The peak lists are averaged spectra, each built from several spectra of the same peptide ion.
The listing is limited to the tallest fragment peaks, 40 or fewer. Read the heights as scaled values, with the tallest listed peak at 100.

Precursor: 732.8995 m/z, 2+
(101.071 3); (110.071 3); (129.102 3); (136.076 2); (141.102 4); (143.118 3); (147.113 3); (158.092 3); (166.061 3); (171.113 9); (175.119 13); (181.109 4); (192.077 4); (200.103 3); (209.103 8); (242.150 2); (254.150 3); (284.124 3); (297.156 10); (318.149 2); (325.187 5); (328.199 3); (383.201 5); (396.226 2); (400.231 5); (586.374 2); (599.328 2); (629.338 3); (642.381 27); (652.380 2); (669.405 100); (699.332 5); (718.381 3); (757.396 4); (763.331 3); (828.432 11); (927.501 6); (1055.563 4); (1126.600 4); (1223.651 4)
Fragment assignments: 101.071 (immonium Q), 143.118 (a_2), 158.092 (y_1-NH3), 171.113 (b_2), 175.119 (y_1), 242.150 (b_3), 297.156 (internal PAQ), 383.201 (y_3-NH3), 396.226 (internal PAQV), 400.231 (y_3), 629.338 (y_5), 757.396 (y_6), 828.432 (y_7), 927.501 (y_8), 1055.563 (y_9), 1126.600 (y_10), 1223.651 (y_11)
First choice: VAAPAQVAQTQPQR
Confidence in the match: near certain, 99%
Close rivals: -
PTMs: none
Backbone bonds with an ion: 10 of 13
Protein: Chromosomal replication initiator protein DnaA (dnaA, P03004)
Protein positions: 95-108
Organism: Escherichia coli

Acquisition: The sample derives from Escherichia coli. MS2 fragmentation method: HCD.